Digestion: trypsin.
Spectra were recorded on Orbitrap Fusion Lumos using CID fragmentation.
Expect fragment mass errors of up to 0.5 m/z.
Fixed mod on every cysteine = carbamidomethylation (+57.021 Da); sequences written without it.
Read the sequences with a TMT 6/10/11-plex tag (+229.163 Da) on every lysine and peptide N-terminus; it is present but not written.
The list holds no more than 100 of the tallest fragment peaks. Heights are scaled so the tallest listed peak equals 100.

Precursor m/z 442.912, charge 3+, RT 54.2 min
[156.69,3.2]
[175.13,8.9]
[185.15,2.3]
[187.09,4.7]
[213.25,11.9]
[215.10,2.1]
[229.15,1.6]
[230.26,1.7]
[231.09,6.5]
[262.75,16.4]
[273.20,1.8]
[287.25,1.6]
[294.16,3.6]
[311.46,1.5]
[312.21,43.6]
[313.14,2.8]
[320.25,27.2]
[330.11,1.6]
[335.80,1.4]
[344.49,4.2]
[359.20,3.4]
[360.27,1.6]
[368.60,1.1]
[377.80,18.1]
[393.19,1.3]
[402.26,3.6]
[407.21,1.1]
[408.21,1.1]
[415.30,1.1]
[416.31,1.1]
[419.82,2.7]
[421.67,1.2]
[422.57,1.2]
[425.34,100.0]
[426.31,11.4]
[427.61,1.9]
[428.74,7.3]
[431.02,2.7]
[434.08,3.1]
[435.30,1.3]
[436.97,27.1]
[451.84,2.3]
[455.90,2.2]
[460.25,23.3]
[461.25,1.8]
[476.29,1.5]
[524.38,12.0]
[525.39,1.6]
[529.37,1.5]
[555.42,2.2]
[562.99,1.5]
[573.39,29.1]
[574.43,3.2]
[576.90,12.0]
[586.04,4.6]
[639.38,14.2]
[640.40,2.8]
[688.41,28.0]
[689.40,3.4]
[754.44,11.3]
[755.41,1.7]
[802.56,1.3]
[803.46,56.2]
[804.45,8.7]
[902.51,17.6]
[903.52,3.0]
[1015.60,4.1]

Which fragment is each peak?
175.13 is y1, 312.21 is y2, 156.69 is y2++, 425.34 is y3, 213.25 is y3++, 524.38 is y4, 262.75 is y4++, 639.38 is y5, 320.25 is y5++, 754.44 is y6, 377.80 is y6++, 359.20 is b1, 460.25 is b2, 573.39 is b3, 688.41 is b4, 803.46 is b5, 402.26 is b5++, 902.51 is b6, 451.84 is b6++, 1015.60 is b7, 576.90 is b8++, 294.16 is y2-H2O, 555.42 is b3-H2O, 436.97 is prec-H2O+++, 426.31 is y3 M+1, 461.25 is b2 M+1, 525.39 is y4 M+1, 574.43 is b3 M+1, 640.40 is y5 M+1, 689.40 is b4 M+1, 755.41 is y6 M+1, 804.45 is b5 M+1, 903.52 is b6 M+1

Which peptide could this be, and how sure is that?
ETLDDVLHR
Confidence: 0.99

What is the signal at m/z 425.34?
The signal at m/z 425.34 corresponds to y3, namely the last 3 residues (LHR), charge 1+.

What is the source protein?
Capping protein, Arp2/3 and myosin-I linker protein 2 (CARMIL2, Q6F5E8), residues 564 to 572.